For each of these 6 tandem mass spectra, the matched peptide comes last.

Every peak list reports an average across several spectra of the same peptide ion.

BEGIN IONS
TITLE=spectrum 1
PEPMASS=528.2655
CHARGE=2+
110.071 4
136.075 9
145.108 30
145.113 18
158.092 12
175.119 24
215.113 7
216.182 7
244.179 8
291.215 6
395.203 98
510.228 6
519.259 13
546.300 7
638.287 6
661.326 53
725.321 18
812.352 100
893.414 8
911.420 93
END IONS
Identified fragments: y1 (175.119); y3 (395.203); y4 (510.228); y5 (638.287); y6 (725.321); y7 (812.352); b1 (244.179); b4 (546.300); b5 (661.326); y1-NH3 (158.092); y2-NH3 (215.113); a1 (216.182); p-H2O^2+ (519.259); imm. Y (136.075); cleaved tag (145.108)
Best candidate: (+144.10)-VSSQDYGR
Confidence: 0.99
Bonds covered: 6 of 7
Residues whose order the peaks leave open: Y6-G7

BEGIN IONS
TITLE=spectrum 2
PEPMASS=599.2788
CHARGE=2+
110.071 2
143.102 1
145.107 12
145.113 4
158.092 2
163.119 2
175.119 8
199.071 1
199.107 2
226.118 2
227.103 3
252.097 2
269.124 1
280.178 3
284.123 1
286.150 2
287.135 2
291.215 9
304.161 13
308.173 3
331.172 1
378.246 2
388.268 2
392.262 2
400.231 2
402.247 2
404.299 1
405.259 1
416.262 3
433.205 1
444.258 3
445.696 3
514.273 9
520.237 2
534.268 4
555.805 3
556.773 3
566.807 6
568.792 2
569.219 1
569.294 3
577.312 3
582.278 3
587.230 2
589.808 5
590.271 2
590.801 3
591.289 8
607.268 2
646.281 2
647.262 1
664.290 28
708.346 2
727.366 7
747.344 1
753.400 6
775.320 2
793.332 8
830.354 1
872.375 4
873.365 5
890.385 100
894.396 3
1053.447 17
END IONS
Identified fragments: y1 (175.119); y2 (304.161); y3 (433.205); y4 (520.237); y5 (607.268); y6 (664.290); y7 (793.332); y8 (890.385); y8^2+ (445.696); b1 (308.173); b3 (534.268); b4 (591.289); b7 (894.396); y1-NH3 (158.092); y2-H2O (286.150); y2-NH3 (287.135); y6-H2O (646.281); y6-NH3 (647.262); y7-H2O (775.320); y8-H2O (872.375); y8-NH3 (873.365); b6-H2O (747.344); a1 (280.178); p-H2O^2+ (590.271); internal PE-CO (199.107); internal PE (227.103); internal PEG (284.123); internal PEGSSE (587.230); cleaved tag (145.107)
Best candidate: (+144.10)-YPEGSSEER
Confidence: 0.99
Bonds covered: 8 of 8
Residues whose order the peaks leave open: none

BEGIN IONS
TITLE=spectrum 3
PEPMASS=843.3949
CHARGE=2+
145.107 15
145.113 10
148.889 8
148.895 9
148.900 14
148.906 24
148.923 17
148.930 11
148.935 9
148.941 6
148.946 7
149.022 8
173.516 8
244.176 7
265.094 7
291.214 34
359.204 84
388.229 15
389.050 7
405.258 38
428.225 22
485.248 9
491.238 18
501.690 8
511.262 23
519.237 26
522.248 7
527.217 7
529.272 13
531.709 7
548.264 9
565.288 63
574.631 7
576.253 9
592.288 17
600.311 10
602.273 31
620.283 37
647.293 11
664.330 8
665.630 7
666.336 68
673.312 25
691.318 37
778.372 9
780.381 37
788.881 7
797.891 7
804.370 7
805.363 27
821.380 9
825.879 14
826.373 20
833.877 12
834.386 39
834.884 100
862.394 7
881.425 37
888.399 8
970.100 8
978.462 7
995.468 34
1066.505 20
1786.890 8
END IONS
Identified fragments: y1 (291.214); y2 (405.258); y3 (565.288); y4 (666.336); y5 (780.381); y6 (881.425); y7 (995.468); y8 (1066.505); b1 (244.176); b2 (359.204); b3 (519.237); b4 (620.283); b5 (691.318); b6 (805.363); y2-NH3 (388.229); y3-NH3 (548.264); b4-H2O (602.273); b5-H2O (673.312); b7-H2O (888.399); a3 (491.238); a4 (592.288); p-H2O^2+ (834.386); p-NH3^2+ (834.884); cleaved tag (145.107)
Best candidate: (+144.10)-VDC(+57.02)TANTNTC(+57.02)NK(+144.10)
Confidence: 0.99
Bonds covered: 11 of 11
Residues whose order the peaks leave open: none

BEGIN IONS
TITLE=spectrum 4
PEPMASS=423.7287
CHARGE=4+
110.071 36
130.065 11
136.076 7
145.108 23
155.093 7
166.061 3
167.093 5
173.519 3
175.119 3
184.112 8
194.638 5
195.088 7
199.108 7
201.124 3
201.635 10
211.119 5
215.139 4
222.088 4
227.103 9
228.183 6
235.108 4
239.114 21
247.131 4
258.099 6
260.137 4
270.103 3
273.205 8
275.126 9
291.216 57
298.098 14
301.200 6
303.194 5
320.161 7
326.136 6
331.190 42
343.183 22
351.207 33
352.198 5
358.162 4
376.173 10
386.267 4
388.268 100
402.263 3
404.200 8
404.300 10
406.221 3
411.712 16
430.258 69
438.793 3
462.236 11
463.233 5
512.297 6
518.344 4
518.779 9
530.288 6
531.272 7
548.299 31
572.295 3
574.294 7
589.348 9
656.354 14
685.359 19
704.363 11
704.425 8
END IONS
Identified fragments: y1 (291.216); y2 (388.268); y2^2+ (194.638); y3 (548.299); y4 (685.359); y4^2+ (343.183); y5^2+ (411.712); y6^2+ (462.236); y7^2+ (518.779); b1 (331.190); b2 (430.258); b4 (656.354); y1-H2O (273.205); y3-H2O (530.288); y3-NH3 (531.272); y8-H2O^2+ (574.294); a1 (303.194); a2 (402.263); internal PE-CO (199.108); internal TH-CO (211.119); internal IT (215.139); internal PE (227.103); internal TH (239.114); internal HH-CO (247.131); internal HC(+57.02)-CO (270.103); internal HH (275.126); internal HC(+57.02) (298.098); internal ITH (352.198); internal THH-H2O (358.162); internal THH (376.173); imm. H (110.071); cleaved tag (145.108)
Best candidate: (+144.10)-WVPEITHHC(+57.02)PK(+144.10)
Confidence: 0.99
Bonds covered: 9 of 10
Residues whose order the peaks leave open: P3-E4

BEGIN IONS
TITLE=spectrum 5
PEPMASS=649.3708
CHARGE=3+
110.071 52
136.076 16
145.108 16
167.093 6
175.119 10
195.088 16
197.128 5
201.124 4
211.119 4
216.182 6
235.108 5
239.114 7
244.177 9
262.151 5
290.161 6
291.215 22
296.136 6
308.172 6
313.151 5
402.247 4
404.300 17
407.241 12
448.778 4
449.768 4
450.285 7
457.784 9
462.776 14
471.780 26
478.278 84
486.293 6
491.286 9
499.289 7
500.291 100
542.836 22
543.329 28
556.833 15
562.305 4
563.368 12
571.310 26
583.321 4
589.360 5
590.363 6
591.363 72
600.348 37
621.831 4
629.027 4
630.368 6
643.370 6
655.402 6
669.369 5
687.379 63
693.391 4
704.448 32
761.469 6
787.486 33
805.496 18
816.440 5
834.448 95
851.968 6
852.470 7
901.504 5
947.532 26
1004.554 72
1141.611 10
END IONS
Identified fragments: y1 (175.119); y2 (262.151); y5 (543.329); y6 (600.348); y7 (687.379); y8 (834.448); y9 (947.532); y10 (1004.554); y11 (1141.611); y11^2+ (571.310); y12^2+ (621.831); y16^2+ (851.968); b1 (244.177); b2 (407.241); b3 (478.278); b4 (591.363); b5 (704.448); b6 (805.496); b7^2+ (471.780); b8^2+ (500.291); b9^2+ (556.833); b10^2+ (630.368); y6-NH3 (583.321); y7-H2O (669.369); y8-H2O (816.440); y11-H2O^2+ (562.305); b6-H2O (787.486); b7-H2O^2+ (462.776); b8-H2O^2+ (491.286); b12-H2O^2+ (693.391); a1 (216.182); a3 (450.285); a4 (563.368); p-H2O^3+ (643.370); internal HG-CO (167.093); internal HG (195.088); internal IS (201.124); internal TH-CO (211.119); internal YA (235.108); internal TH (239.114); internal THG (296.136); internal HGI (308.172); internal SGPA (313.151); imm. H (110.071); imm. Y (136.076); cleaved tag (145.108); y16^2+ M+1 (852.470)
Best candidate: (+144.10)-VYAILTHGIFSGPAISR
Confidence: 0.99
Bonds covered: 14 of 16
Residues whose order the peaks leave open: P13-I15

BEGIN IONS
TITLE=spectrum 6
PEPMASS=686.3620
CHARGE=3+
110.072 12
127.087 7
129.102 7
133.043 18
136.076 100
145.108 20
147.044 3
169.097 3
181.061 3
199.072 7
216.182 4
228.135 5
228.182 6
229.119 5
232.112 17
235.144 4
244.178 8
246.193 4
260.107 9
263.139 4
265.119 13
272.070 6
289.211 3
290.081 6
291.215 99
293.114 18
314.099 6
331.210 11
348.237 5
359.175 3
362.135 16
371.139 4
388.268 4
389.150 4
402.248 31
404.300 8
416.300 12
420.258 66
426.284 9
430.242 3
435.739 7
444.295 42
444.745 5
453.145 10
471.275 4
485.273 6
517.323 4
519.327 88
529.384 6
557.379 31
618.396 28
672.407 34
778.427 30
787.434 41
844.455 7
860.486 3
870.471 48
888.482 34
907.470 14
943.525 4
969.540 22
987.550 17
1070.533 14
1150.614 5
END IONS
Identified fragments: y1 (291.215); y2 (420.258); y3 (519.327); y4 (618.396); y5 (778.427); y6 (907.470); y7 (1070.533); b1 (244.178); b2 (331.210); b3 (444.295); b4 (557.379); b5 (672.407); b6 (787.434); b7 (888.482); b8 (987.550); b9 (1150.614); y2-H2O (402.248); b3-H2O (426.284); b7-H2O (870.471); b8-H2O (969.540); a1 (216.182); a3 (416.300); a4 (529.384); a7 (860.486); internal LD (229.119); internal C(+57.02)V-CO (232.112); internal VY-CO (235.144); internal C(+57.02)V (260.107); internal VY (263.139); internal YE-CO (265.119); internal EC(+57.02)-H2O (272.070); internal EC(+57.02) (290.081); internal YE (293.114); internal C(+57.02)VV (359.175); internal EC(+57.02)V-H2O (371.139); internal EC(+57.02)V (389.150); internal YEC(+57.02) (453.145); imm. C(cam) (133.043); imm. Y (136.076); cleaved tag (145.108)
Best candidate: (+144.10)-VSLLDDTVYEC(+57.02)VVEK(+144.10)
Confidence: 0.99
Bonds covered: 14 of 14
Residues whose order the peaks leave open: none

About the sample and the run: The origin of the sample is Plasmodium falciparum. These are HCD spectra.